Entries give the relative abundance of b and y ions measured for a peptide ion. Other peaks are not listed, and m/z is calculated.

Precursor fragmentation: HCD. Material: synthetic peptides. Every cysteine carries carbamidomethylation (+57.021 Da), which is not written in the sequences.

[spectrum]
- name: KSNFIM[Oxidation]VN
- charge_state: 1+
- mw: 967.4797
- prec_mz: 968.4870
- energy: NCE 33
m/e	Rel. Int.	Ion
590.330	100	b5
477.246	46	b4
737.365	32	b6
836.433	29	b7
379.165	23	y3
330.177	17	b3
492.249	7	y4
216.134	6	b2
232.129	6	y2
133.061	4	y1
639.317	3	y5

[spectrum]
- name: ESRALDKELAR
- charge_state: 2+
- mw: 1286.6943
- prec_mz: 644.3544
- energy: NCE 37
m/e	Rel. Int.	Ion
616.378	100	y5
672.331	88	b6
579.833	76	y10++
175.119	69	y1
359.240	32	y3
915.526	29	y8
731.405	24	y6
844.489	19	y7
929.469	15	b8
373.183	14	b3
1113.590	14	b10
800.426	12	b7
557.304	11	b5
246.156	10	y2
465.238	9	b8++
488.283	9	y4
521.780	8	b9++
1042.553	6	b9
536.317	4	y9++
217.082	3	b2
458.267	3	y8++
422.748	2	y7++

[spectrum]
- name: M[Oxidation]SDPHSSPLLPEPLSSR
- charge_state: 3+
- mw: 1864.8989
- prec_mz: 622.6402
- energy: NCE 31
m/e	Rel. Int.	Ion
785.415	100	y7
559.320	90	y5
968.414	38	b9
393.211	28	y7++
280.164	17	y5++
1081.498	15	b10
688.362	11	y6
758.277	11	b7
428.169	7	b8++
175.119	5	y1
349.183	5	y3
462.267	5	y4
898.499	5	y8
484.711	4	b9++
584.213	4	b5
671.245	4	b6
379.642	3	b7++
449.753	3	y8++
235.075	2	b2
350.102	2	b3
855.330	1	b8

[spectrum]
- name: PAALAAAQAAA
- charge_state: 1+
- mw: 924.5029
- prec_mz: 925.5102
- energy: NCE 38
m/e	Rel. Int.	Ion
240.134	100	b3
353.218	40	b4
169.097	38	b2
424.255	34	b5
495.293	22	b6
566.330	7	b7
694.388	2	b8
161.092	1	y2

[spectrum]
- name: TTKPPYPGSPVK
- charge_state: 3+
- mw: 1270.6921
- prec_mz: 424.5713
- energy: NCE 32
m/e	Rel. Int.	Ion
584.340	100	y6
292.674	32	y6++
343.234	31	y3
487.287	24	y5
471.258	22	y9++
428.250	18	b4
147.113	17	y1
430.266	10	y4
203.103	8	b2
941.509	8	y9
331.198	7	b3
844.456	7	y8
263.155	6	b5++
525.303	6	b5
246.181	4	y2
688.366	4	b6
747.404	2	y7
535.306	1	y10++